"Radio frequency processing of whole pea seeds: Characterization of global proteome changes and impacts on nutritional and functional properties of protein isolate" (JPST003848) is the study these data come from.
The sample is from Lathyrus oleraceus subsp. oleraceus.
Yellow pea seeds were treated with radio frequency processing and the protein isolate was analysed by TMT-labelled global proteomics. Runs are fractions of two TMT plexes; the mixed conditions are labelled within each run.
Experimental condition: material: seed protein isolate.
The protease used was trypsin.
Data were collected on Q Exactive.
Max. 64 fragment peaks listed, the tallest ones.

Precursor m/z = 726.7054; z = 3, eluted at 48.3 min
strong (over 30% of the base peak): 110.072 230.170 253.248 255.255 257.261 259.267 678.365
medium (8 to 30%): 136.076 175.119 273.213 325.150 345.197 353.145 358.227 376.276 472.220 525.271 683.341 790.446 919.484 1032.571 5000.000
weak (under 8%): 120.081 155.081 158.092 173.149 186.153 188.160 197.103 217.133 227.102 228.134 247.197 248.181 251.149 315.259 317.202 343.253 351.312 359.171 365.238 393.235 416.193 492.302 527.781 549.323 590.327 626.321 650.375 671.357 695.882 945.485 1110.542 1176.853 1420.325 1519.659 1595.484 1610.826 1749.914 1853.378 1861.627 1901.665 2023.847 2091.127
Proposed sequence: [TMT6plex]-YVGEPM[Oxidation]SHLESIASSAVR (99%)
Mods: a TMT 6/10/11-plex tag on the N-terminus and oxidation on M6 | Chemical formula: C91[13C]4H153N24[15N]O31S | Precursor mass error: -2.1 ppm | Intensity explained: 30% | Bond coverage: 9 of 17 | Protein's organism: Pisum sativum | Observed mass: 2177.094 Da
Explained peaks:
175.119 → y1 +R
590.327 → y6
790.446 → y8 +SI
919.484 → y9 +E
1032.571 → y10 +L
393.235 → b1 +[TMT6plex]-Y
492.302 → b2 +V
549.323 → b3 +G
678.365 → b4 +E
158.092 → y1-NH3
945.485 → b7-CH4SO
365.238 → a1
650.375 → a4
110.072 → imm(H)
136.076 → imm(Y)
230.170 → cleaved tag